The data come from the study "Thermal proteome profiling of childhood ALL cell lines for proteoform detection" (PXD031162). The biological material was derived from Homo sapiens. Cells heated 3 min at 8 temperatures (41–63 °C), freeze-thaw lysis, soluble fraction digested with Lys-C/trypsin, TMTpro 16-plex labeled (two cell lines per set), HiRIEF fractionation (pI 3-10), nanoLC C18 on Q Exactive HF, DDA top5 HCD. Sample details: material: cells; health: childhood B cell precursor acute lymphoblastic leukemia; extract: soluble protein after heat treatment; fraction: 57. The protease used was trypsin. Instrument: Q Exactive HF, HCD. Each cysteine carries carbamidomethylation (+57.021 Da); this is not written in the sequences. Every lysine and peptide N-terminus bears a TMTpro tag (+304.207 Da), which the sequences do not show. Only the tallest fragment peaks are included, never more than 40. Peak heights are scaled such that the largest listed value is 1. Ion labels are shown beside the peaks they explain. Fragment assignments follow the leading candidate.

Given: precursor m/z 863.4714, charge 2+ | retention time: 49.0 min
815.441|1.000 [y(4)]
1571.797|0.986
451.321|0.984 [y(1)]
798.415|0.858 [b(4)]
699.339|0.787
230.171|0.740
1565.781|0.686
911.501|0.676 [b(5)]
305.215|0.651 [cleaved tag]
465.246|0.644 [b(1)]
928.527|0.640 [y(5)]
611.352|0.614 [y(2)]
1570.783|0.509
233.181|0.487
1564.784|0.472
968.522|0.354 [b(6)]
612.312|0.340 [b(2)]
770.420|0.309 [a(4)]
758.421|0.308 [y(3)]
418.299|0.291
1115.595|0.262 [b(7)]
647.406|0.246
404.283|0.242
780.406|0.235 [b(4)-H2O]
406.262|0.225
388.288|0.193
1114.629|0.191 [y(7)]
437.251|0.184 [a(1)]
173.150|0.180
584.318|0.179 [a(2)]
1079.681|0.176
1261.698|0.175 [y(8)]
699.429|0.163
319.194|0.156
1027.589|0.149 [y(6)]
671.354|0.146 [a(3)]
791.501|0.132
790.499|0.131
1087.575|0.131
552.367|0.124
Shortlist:
1. CFSVLGFCK (0.99)
Modifications: only the fixed ones
Elemental formula: C66[13C]14H126N14[15N]4O19S2
Theoretical neutral mass: 1724.9239 Da
Precursor error: +2.5 ppm
Matched intensity: 56%
From protein: X-ray repair cross-complementing protein 5 (XRCC5, P13010)
Position in protein: 339-347
Measured neutral mass: 1724.928 Da